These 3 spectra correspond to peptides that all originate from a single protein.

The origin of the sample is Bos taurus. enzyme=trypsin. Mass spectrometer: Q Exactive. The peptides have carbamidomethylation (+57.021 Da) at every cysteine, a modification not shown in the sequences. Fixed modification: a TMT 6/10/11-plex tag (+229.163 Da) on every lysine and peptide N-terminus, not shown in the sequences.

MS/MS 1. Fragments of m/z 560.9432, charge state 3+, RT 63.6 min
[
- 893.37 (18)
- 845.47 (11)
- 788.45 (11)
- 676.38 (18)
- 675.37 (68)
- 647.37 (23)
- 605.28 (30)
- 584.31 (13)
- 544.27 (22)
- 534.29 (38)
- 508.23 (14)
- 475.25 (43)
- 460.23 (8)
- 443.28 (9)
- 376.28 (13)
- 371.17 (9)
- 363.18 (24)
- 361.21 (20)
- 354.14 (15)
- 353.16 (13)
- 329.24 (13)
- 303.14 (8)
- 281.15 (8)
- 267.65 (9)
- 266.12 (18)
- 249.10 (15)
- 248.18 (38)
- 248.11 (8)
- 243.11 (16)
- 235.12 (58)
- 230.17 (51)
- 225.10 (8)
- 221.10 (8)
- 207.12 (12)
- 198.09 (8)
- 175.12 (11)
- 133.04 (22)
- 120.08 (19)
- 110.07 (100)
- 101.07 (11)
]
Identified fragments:
243.11  y(2) +HS
371.17  y(3) +Q
508.23  y(4) +H
605.28  y(5) +P
303.14  y(5) 2+
893.37  y(8) +GCA
361.21  b(1) +M
475.25  b(2) +N
675.37  b(4) +SL
788.45  b(5) +L
845.47  b(6) +G
225.10  y(2)-H2O
353.16  y(3)-H2O
354.14  y(3)-NH3
544.27  b(3)-H2O
534.29  a(3)
647.37  a(4)
207.12  int(PH-CO)
235.12  int(PH)
266.12  int(HQ)
363.18  int(PHQ)
101.07  Q immonium
110.07  H immonium
133.04  C(cam) immonium
230.17  whole tag
Matches:
* MNSLLGCAPHQHS (0.99)

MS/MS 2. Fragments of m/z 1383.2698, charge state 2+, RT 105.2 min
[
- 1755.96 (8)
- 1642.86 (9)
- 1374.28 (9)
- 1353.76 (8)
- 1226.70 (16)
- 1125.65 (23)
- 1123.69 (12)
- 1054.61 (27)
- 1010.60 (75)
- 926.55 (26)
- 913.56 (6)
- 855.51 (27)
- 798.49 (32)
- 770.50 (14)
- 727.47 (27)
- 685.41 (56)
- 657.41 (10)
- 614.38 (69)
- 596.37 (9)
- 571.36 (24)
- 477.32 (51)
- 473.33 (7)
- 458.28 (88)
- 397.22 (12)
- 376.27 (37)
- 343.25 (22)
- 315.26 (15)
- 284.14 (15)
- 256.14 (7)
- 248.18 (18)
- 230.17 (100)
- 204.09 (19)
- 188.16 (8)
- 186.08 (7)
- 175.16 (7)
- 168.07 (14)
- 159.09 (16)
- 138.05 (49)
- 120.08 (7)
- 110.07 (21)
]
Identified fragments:
376.27  y(1) +K
477.32  y(2) +T
614.38  y(3) +H
727.47  y(4) +L
1010.60  y(6) +PW
1123.69  y(7) +L
1353.76  y(9) +TE
343.25  b(1) +L
458.28  b(2) +D
571.36  b(3) +L
685.41  b(4) +N
798.49  b(5) +L
855.51  b(6) +G
926.55  b(7) +A
1054.61  b(8) +Q
1125.65  b(9) +A
1226.70  b(10) +T
1642.86  b(13) +WTE
1755.96  b(14) +L
596.37  y(3)-H2O
315.26  a(1)
657.41  a(4)
770.50  a(5)
1374.28  precursor-H2O 2+
256.14  int(PW-CO)
284.14  int(PW)
397.22  int(LPW)
110.07  H immonium
159.09  W immonium
230.17  whole tag
Matches:
* LDLNLGAQATWTELPWLHTK (0.99)

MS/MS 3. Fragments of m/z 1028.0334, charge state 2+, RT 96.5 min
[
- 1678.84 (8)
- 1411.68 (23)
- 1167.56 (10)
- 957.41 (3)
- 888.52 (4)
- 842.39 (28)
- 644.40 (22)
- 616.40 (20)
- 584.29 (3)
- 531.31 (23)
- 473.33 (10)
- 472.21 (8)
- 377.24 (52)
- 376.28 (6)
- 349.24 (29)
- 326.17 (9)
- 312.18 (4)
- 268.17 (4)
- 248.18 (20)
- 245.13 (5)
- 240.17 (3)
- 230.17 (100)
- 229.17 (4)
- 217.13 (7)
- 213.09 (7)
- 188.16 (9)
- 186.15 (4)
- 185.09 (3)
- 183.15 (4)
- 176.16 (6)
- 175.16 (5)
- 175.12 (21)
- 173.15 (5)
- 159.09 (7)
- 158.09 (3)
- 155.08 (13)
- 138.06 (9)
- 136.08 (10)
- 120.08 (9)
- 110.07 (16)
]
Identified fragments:
175.12  y(1) +R
312.18  y(2) +H
472.21  y(3) +C
842.39  y(7)
957.41  y(8) +D
1167.56  y(10) +PL
1411.68  y(12) +PF
1678.84  y(15) +PGI
377.24  b(1) +F
531.31  b(3) +PG
644.40  b(4) +I
888.52  b(6) +PF
158.09  y(1)-NH3
349.24  a(1)
616.40  a(4)
155.08  int(PG)
217.13  int(PF-CO)
245.13  int(PF)
268.17  int(PGI)
326.17  int(PLD)
110.07  H immonium
120.08  F immonium
230.17  whole tag
Matches:
* FPGIPFPLDAAVECHR (0.90)

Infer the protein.
Hemopexin (HPX, Q3SZV7).

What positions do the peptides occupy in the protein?
FPGIPFPLDAAVECHR (137-152), LDLNLGAQATWTELPWLHTK (376-395), MNSLLGCAPHQHS (447-459).

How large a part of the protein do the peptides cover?
Coverage = 49/459 residues = 11%.